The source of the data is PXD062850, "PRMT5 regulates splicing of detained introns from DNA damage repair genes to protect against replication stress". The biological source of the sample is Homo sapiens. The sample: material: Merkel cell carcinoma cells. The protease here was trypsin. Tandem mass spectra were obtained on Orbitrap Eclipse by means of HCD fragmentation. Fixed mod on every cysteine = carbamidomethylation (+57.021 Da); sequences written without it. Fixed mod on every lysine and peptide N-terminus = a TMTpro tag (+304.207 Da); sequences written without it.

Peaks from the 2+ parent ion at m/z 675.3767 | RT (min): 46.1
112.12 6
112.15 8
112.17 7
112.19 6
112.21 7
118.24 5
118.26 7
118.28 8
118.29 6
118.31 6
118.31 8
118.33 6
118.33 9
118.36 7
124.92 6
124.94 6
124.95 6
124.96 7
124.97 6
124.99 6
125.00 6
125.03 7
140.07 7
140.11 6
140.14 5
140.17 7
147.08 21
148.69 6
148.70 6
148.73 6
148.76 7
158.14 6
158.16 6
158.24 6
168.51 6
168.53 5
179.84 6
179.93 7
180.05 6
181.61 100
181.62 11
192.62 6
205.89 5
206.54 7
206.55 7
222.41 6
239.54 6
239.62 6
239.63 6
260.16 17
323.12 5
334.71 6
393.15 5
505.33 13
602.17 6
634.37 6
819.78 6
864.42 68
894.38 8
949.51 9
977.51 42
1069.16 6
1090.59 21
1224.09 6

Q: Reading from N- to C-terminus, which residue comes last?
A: Residue: glutamine (Q).

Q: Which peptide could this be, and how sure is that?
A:
  TVEDDLLLQ	99%

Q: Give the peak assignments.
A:
147.08 y1
260.16 y2
505.33 b2
634.37 b3
864.42 b5
949.51 a6
977.51 b6
1090.59 b7

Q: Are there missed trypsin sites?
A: Zero.

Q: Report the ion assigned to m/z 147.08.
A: m/z 147.08 is due to y1, that is, the last residue (Q), charge 1+.